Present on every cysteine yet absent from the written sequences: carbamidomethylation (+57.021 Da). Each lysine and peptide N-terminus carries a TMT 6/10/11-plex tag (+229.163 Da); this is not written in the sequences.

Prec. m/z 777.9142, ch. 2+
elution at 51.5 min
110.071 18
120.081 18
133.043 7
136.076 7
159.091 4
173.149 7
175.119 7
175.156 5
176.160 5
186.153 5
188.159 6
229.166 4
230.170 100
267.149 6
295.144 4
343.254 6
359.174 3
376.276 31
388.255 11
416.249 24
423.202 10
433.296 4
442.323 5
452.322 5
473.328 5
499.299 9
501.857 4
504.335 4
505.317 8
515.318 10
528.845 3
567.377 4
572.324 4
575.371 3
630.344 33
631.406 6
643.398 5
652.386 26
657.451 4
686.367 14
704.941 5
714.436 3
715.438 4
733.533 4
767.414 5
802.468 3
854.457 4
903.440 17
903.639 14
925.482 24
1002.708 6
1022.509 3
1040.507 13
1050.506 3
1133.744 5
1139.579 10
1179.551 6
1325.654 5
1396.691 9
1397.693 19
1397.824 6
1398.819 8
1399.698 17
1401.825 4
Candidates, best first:
1. WVDGTDFEK - 99%
Modifications: only the fixed ones | Chemical formula: C66[13C]8H109N13[15N]2O21 | Theoretical neutral mass: 1553.8132 Da | Precursor error: +0.4 ppm | Bonds covered: 7 of 8 | Protein: C-type lectin domain family 10 member A (Clec10a, P49300) | Residues: 242-250 | Protein's organism: Mus musculus | Residues the ladder does not order: G4-T5
Fragment annotation: 120.08 imm. F, 159.09 imm. W, 230.17 intact tag, 376.28 y1, 388.26 a1, 416.25 b1, 505.32 y2, 515.32 b2, 630.34 b3, 652.39 y3, 767.41 y4, 903.44 b6, 925.48 y6, 1022.51 a7, 1040.51 y7, 1050.51 b7, 1139.58 y8, 1179.55 b8

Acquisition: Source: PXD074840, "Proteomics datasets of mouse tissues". Organism of origin: Mus musculus. Recorded for this sample: strain: C57BL/6N; sex: male and female mixed in TMT set. The protease here was trypsin. Which instrument and fragmentation? Orbitrap Exploris 240 and HCD.